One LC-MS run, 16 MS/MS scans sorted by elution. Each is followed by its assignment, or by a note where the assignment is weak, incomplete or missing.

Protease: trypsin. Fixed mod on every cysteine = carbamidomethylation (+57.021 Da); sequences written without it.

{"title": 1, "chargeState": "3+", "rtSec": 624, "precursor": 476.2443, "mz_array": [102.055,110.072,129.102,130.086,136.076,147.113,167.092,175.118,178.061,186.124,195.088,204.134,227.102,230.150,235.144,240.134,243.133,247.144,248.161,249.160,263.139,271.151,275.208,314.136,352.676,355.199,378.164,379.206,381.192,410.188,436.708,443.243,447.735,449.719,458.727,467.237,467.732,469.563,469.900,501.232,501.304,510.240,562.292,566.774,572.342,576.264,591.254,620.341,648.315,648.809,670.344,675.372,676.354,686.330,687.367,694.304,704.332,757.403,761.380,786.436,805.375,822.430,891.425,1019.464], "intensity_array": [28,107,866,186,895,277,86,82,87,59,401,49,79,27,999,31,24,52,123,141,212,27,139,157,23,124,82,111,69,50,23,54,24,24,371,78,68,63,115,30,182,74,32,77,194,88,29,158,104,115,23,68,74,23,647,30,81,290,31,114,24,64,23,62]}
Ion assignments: imm E = 102.055 | y1-H2O = 129.102 | y1-NH3 = 130.086 | imm Y = 136.076 | y1 = 147.113 | y2-H2O = 186.124 | y2 = 204.134 | y6++ = 352.676 | y7++ = 381.192 | y8-H2O++ = 436.708 | p-NH3+++ = 469.563 | p-NH3+++ isotope = 469.900 | y9-H2O++ = 501.232 | y9++ = 510.240 | y10++ = 566.774 | y5 = 576.264 | y11++ = 648.315 | y7 = 761.380 | y9 = 1019.464
Proposed sequence: KYIEEGKDEQGK as its M+3 isotope [99%]

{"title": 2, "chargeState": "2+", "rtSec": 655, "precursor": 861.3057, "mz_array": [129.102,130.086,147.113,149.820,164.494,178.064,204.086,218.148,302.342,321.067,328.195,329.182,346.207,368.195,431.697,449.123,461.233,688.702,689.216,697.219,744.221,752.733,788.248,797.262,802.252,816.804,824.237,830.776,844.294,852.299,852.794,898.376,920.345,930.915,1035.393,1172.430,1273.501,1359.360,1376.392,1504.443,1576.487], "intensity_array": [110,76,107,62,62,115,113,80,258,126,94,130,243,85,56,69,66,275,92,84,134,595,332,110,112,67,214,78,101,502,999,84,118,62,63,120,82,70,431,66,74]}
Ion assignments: y1-H2O = 129.102 | y1-NH3 = 130.086 | y1 = 147.113 | y2 = 218.148 | b2 = 321.067 | y3-H2O = 328.195 | y3-NH3 = 329.182 | y3 = 346.207 | b3 = 449.123 | y4 = 461.233 | b10++ = 688.702 | b11-NH3++ = 744.221 | b11++ = 752.733 | b12++ = 788.248 | b6 = 824.237 | p-H2O++ = 852.299 | p-NH3++ = 852.794 | y7 = 898.376 | y9 = 1172.430 | b10-NH3 = 1359.360 | b10 = 1376.392 | b11 = 1504.443
Proposed sequence: CCQTHDNCYDQAK with a sodium ion in place of a proton (+21.982 Da); the site is not settled [90%]

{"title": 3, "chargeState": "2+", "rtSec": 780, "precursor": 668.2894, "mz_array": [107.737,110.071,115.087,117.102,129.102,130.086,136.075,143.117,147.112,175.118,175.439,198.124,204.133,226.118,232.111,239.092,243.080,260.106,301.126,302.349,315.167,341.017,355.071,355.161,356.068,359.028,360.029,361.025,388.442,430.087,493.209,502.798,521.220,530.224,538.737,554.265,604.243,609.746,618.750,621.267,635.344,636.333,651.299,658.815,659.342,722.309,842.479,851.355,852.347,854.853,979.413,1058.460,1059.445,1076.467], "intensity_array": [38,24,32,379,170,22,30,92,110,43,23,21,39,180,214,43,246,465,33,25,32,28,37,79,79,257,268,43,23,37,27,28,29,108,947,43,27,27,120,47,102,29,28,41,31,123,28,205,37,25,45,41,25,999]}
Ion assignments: y1-H2O = 129.102 | y1-NH3 = 130.086 | y1 = 147.112 | int PQ-CO = 198.124 | y2 = 204.133 | int PQ = 226.118 | a2 = 232.111 | b2 = 260.106 | y3-H2O = 315.167 | y4 = 493.209 | y9-NH3++ = 530.224 | y9++ = 538.737 | y5-NH3 = 604.243 | y10-H2O++ = 609.746 | y10++ = 618.750 | y5 = 621.267 | y7 = 851.355 | y8 = 979.413 | y9-H2O = 1058.460 | y9-NH3 = 1059.445 | y9 = 1076.467
Proposed sequence: VCPQE(+14.02)SQCEGK [35%]

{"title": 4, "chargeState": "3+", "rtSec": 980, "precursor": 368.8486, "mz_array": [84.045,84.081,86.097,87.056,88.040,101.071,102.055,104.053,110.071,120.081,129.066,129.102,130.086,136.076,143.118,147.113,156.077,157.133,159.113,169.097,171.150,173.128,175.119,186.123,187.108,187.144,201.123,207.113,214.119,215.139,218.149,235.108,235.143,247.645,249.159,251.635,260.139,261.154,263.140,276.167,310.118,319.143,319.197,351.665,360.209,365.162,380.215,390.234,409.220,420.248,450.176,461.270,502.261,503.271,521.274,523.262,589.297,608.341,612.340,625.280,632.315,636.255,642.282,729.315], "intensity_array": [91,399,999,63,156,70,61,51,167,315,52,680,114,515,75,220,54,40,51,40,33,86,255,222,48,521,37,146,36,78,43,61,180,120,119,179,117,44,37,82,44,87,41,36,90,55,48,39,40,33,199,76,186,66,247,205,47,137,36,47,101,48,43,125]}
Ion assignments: none
Proposed sequence: no confident match

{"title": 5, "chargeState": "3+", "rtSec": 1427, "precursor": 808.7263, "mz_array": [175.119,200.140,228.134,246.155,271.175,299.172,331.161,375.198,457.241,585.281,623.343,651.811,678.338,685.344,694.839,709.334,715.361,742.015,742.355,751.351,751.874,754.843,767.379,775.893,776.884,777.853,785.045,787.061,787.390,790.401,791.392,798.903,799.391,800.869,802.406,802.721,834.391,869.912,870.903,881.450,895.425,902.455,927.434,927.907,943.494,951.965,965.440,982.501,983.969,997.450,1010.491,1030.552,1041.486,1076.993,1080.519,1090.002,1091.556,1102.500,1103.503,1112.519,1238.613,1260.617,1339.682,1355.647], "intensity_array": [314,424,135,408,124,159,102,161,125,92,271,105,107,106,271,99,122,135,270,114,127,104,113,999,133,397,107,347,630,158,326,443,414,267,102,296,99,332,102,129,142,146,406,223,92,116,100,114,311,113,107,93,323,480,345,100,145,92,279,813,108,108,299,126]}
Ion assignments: y1 = 175.119 | b2 = 200.140 | y2 = 246.155 | b3 = 271.175 | y3 = 375.198 | b5 = 457.241 | y11++ = 651.811 | b7 = 685.344 | y12++ = 709.334 | y20+++ = 742.015 | y20+++ isotope = 742.355 | y13++ = 777.853 | p-CH4SO+++ = 787.061 | p-CH4SO+++ isotope = 787.390 | p-NH3+++ = 802.721 | y14++ = 834.391 | y15++ = 869.912 | y16-CH4SO++ = 895.425 | y16++ = 927.434 | y17-CH4SO++ = 951.965 | y8 = 965.440 | y17++ = 983.969 | y18++ = 1041.486 | y19++ = 1076.993 | b20-H2O++ = 1080.519 | y9 = 1102.500 | y20-H2O++ = 1103.503 | y20++ = 1112.519 | y11-CH4SO = 1238.613
Proposed sequence: AKAADLDAIHDTVHEM(+15.99)AKDEAR as its M+1 isotope [99%]

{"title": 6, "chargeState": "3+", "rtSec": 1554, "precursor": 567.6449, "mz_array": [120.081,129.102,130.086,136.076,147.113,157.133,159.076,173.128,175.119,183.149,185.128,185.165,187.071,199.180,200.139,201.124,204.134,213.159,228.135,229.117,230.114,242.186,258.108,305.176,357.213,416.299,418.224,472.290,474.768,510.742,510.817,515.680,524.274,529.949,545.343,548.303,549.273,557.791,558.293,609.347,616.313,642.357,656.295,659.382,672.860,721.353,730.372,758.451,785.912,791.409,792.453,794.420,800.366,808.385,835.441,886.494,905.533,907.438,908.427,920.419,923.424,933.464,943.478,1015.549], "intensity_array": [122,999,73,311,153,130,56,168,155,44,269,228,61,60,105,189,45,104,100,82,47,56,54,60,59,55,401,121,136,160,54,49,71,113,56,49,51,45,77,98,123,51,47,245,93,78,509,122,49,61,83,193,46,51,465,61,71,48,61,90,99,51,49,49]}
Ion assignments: none
Proposed sequence: unassigned

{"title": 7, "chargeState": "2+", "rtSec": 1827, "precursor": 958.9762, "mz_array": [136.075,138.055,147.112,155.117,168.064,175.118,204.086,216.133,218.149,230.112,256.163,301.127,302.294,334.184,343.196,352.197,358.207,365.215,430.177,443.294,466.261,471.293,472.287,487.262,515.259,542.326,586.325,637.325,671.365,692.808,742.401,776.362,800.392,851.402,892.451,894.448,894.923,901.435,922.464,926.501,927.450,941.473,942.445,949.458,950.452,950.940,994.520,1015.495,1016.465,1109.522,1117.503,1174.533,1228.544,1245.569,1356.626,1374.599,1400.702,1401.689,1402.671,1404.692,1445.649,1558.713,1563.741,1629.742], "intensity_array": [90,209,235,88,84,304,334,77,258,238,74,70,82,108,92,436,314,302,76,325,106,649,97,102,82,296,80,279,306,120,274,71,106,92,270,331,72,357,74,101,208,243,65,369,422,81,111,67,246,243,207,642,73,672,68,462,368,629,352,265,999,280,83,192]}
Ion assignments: imm Y = 136.075 | y1 = 147.112 | b2 = 216.133 | y2 = 218.149 | int SAA = 230.112 | int AAI = 256.163 | int SAAI = 343.196 | b4 = 358.207 | y3 = 365.215 | a5 = 443.294 | y4 = 466.261 | b5 = 471.293 | b6 = 542.326 | y6 = 637.325 | b7 = 671.365 | b8 = 742.401 | b16++ = 776.362 | y7 = 800.392 | y8 = 901.435 | p-H2O++ = 949.458 | b11 = 1015.495 | y9 = 1016.465 | y10 = 1117.503 | y11 = 1174.533 | y12-NH3 = 1228.544 | y12 = 1245.569 | y13 = 1374.599 | y14 = 1445.649 | y15 = 1558.713 | y16 = 1629.742
Proposed sequence: KSAAIAEAGTDTYGNTFAK as its M+1 isotope [99%]

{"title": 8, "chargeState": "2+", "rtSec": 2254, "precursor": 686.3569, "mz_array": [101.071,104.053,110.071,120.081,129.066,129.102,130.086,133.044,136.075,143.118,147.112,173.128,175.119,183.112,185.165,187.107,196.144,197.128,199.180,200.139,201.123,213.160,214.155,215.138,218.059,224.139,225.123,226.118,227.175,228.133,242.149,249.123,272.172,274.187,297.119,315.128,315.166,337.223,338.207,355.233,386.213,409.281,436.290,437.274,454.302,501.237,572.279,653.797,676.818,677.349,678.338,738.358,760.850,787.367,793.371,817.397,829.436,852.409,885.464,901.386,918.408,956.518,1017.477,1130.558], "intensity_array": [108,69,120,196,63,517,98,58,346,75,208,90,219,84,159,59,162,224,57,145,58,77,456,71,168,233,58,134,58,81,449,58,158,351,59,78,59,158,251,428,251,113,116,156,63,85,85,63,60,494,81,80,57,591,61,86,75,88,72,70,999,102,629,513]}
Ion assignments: y1 = 175.119 | b3-H2O = 297.119 | b3 = 315.128 | y9 = 885.464 | y10 = 956.518
Proposed sequence: ENAVASGLGDAPIR as its M+2 isotope [25%]; or QILDSLQAYYR as its M+2 isotope [15%]
The evidence is split between these peptides.

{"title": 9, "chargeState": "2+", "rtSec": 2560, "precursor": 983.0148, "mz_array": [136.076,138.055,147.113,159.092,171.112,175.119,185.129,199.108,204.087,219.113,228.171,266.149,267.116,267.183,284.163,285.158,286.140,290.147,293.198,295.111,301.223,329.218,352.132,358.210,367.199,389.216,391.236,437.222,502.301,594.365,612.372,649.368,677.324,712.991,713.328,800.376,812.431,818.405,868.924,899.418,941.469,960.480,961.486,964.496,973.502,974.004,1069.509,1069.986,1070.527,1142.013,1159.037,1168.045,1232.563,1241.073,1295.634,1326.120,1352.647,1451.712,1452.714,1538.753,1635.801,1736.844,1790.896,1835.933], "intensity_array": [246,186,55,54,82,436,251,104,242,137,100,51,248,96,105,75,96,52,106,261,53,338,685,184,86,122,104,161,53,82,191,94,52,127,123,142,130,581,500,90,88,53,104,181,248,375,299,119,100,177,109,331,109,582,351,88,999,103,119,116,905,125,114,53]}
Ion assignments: imm Y = 136.076 | int TP-CO = 171.112 | y1 = 175.119 | int TP = 199.108 | b2 = 228.171 | int PSV-H2O = 266.149 | int PSV = 284.163 | int TPS = 286.140 | y2 = 290.147 | a3 = 301.223 | b3 = 329.218 | y3 = 389.216 | y4 = 502.301 | b6-H2O = 594.365 | b6 = 612.372 | y5 = 649.368 | y6 = 812.431 | y14++ = 818.405 | y15++ = 868.924 | y7 = 941.469 | p-H2O++ = 973.502 | p-NH3++ = 974.004 | y10 = 1295.634 | y11 = 1352.647 | y12 = 1451.712 | y12 isotope = 1452.714 | y13 = 1538.753 | y14 = 1635.801 | y15 = 1736.844 | y16 = 1835.933
Proposed sequence: KVTPSVGPEQEYFIVDR as its M+1 isotope [99%]

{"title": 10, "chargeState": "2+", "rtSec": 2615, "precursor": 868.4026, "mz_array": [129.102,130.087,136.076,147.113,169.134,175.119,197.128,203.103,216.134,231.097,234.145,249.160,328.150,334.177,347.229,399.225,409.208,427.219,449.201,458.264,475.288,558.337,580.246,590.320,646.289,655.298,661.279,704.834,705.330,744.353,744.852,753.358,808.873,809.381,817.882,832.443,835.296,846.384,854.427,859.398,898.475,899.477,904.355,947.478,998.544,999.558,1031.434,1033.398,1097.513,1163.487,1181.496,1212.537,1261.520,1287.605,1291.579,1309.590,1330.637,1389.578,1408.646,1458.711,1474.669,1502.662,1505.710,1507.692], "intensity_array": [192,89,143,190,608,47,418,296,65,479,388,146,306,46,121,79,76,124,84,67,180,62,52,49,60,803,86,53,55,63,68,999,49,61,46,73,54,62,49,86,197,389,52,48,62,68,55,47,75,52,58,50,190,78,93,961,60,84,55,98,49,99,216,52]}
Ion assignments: y1-H2O = 129.102 | y1-NH3 = 130.087 | y1 = 147.113 | int PV-CO = 169.134 | int PV = 197.128 | a2 = 203.103 | y2-H2O = 216.134 | b2 = 231.097 | y2 = 234.145 | b3 = 328.150 | y3 = 347.229 | a4 = 399.225 | b4-H2O = 409.208 | b4 = 427.219 | y4-NH3 = 458.264 | y4 = 475.288 | y5 = 590.320 | y11-H2O++ = 646.289 | y11++ = 655.298 | b6 = 661.279 | y12++ = 704.834 | y12++ isotope = 705.330 | y13-H2O++ = 744.353 | y13-NH3++ = 744.852 | y13++ = 753.358 | y14-H2O++ = 808.873 | y14-H2O++ isotope = 809.381 | y14++ = 817.882 | y7 = 832.443 | p-H2O++ = 859.398 | y10 = 1212.537 | b11 = 1261.520 | y11-H2O = 1291.579 | y11 = 1309.590 | b12 = 1389.578 | y12 = 1408.646 | a13 = 1474.669 | b13 = 1502.662 | y13 = 1505.710
Proposed sequence: TEPVPDQDELDQLSK + a sodium ion in place of a proton (+21.982 Da) (site open) [90%]

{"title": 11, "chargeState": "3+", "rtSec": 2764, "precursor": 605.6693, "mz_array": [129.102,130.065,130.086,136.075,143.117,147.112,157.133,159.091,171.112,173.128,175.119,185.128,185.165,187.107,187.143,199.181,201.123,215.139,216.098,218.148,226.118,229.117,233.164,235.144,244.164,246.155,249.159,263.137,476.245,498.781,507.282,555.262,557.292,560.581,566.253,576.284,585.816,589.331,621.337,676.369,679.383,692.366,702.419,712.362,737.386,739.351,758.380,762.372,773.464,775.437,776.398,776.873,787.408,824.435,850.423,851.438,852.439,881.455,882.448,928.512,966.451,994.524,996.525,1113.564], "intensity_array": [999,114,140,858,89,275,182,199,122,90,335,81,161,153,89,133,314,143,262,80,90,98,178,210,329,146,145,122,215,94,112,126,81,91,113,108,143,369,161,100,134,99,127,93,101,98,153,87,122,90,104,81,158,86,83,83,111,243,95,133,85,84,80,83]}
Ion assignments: none
Proposed sequence: no reliable match

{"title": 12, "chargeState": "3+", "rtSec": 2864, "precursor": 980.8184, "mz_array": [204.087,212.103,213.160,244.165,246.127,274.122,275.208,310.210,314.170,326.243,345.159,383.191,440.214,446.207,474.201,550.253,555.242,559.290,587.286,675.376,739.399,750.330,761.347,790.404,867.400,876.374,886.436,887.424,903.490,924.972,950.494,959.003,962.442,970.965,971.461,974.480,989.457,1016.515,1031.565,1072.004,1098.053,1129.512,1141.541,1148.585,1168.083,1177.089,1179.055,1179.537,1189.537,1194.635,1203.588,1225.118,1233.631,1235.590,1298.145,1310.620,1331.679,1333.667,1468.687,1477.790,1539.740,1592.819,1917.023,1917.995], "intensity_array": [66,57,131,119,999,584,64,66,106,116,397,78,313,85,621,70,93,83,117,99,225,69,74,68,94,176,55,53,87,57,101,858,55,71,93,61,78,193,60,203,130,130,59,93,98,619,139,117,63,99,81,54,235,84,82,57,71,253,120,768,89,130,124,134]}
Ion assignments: int PN = 212.103 | a2 = 246.127 | b2 = 274.122 | y2 = 275.208 | int IAE = 314.170 | b3 = 345.159 | int DPNL = 440.214 | a4 = 446.207 | b4 = 474.201 | a5 = 559.290 | b5 = 587.286 | y6 = 675.376 | y13++ = 739.399 | y7 = 790.404 | y8 = 903.490 | y17-NH3++ = 950.494 | y17++ = 959.003 | p-H2O+++ = 974.480 | y18++ = 1016.515 | y9 = 1031.565 | y19++ = 1098.053 | y20++ = 1148.585 | y21-H2O++ = 1168.083 | y21++ = 1177.089 | y10 = 1194.635 | y22-NH3++ = 1225.118 | y22++ = 1233.631 | y23++ = 1298.145 | y24++ = 1333.667 | y13 = 1477.790 | y14 = 1592.819
Proposed sequence: CIAEIGTYDPNLDPSVYKIDEEAAKK as its M+1 isotope [99%]

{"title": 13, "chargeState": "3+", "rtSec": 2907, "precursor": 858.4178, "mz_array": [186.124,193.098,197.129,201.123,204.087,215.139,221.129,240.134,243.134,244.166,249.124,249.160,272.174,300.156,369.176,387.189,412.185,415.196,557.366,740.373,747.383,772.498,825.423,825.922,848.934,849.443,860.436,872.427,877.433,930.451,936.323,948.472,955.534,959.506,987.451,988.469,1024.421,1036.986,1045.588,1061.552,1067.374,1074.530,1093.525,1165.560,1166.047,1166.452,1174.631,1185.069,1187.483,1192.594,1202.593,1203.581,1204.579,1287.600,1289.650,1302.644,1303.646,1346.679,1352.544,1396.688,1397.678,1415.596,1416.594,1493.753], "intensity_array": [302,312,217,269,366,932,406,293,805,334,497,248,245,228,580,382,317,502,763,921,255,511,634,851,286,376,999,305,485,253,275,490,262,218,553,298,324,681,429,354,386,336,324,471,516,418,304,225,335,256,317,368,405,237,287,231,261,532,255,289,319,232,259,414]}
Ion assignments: y8-NH3 = 1024.421 | b13 = 1289.650
Proposed sequence: AGVATMFPQAIAMAAVFDDEEMKK as its M+2 isotope [35%]; or NM(+15.99)PEILHHLTTDRNTQIHACR [10%]
The evidence is split between these peptides.

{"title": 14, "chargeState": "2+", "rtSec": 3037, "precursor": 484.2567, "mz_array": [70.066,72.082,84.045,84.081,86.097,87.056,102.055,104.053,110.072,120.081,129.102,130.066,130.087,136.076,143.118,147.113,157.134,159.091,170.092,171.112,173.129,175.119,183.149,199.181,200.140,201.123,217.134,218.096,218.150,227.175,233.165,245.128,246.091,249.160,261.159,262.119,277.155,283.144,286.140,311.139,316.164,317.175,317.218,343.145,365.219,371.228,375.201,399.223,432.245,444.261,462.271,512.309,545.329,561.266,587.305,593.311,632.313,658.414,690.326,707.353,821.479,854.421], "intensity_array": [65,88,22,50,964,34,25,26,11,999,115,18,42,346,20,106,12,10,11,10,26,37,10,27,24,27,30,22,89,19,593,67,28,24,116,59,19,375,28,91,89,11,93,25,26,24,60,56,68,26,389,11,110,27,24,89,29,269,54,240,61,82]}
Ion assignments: imm P = 70.066 | imm K-NH3 = 84.081 | imm L/I = 86.097 | imm N = 87.056 | imm M = 104.053 | imm F = 120.081 | y1-H2O = 129.102 | y1-NH3 = 130.087 | y1 = 147.113 | y2-H2O = 200.140 | y2-NH3 = 201.123 | int PF-CO = 217.134 | int NM-CO = 218.096 | y2 = 218.150 | a2 = 233.165 | int PF = 245.128 | int NM = 246.091 | b2 = 261.159 | int FN = 262.119 | int PFA = 316.164 | int NMP = 343.145 | y3 = 365.219 | b3 = 375.201 | y4-H2O = 444.261 | y4 = 462.271 | y5 = 593.311 | y6-NH3 = 690.326 | y6 = 707.353 | y7 = 854.421
Proposed sequence: LFNMPFAK [99%]

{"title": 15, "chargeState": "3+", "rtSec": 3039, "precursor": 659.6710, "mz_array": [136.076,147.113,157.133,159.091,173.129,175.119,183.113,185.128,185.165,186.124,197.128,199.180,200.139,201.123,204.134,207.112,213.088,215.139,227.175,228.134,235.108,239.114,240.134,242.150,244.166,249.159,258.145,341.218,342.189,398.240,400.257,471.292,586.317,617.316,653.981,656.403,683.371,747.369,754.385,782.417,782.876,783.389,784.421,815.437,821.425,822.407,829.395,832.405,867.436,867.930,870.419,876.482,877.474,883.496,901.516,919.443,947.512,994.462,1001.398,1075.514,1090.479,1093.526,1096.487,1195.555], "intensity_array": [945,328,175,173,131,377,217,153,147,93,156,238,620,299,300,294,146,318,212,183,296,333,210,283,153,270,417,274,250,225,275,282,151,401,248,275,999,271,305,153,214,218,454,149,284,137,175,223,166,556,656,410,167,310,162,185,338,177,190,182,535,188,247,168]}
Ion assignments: y1 = 147.113 | a2 = 215.139 | y2 = 244.166 | y5++ = 249.159 | y3 = 341.218 | y4 = 398.240 | y8 = 784.421 | y9 = 883.496 | b8 = 994.462 | b9-H2O = 1075.514 | b9 = 1093.526
Proposed sequence: ELFDRGEFVVSAEVGPPK as its M+1 isotope [90%]

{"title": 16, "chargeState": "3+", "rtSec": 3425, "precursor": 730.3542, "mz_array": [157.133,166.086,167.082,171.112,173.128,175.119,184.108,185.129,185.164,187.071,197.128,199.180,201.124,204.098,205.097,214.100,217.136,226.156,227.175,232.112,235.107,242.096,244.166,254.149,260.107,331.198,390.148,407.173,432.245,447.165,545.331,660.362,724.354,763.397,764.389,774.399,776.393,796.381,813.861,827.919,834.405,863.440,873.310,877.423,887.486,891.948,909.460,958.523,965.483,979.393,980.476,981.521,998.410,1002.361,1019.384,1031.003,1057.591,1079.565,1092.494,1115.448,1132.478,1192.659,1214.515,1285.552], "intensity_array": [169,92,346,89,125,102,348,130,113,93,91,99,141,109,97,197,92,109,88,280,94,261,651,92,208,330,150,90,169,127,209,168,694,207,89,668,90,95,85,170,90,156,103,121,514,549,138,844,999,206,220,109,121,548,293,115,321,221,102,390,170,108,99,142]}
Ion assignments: int AI-CO = 157.133 | int VA = 171.112 | int AI = 185.129 | int EG = 187.071 | int FG = 205.097 | y2-H2O = 226.156 | a2 = 232.112 | b2-H2O = 242.096 | y2 = 244.166 | b2 = 260.107 | y3 = 331.198 | b3-NH3 = 390.148 | b3 = 407.173 | y4 = 432.245 | b4-NH3 = 447.165 | y5 = 545.331 | y6 = 660.362 | p-H2O+++ = 724.354 | y14++ = 763.397 | y7 = 774.399 | y15++ = 827.919 | y16++ = 863.440 | y8 = 887.486 | y17++ = 891.948 | y9 = 958.523 | y18++ = 965.483 | b9-NH3 = 1002.361 | b9 = 1019.384 | y19++ = 1031.003 | y10 = 1057.591 | b10-NH3 = 1115.448 | b10 = 1132.478 | b11-NH3 = 1214.515 | b12-NH3 = 1285.552
Proposed sequence: QMFGAEGFEIVAINDLTSPK and a sodium ion in place of a proton (+21.982 Da), position not fixed by the fragments [90%]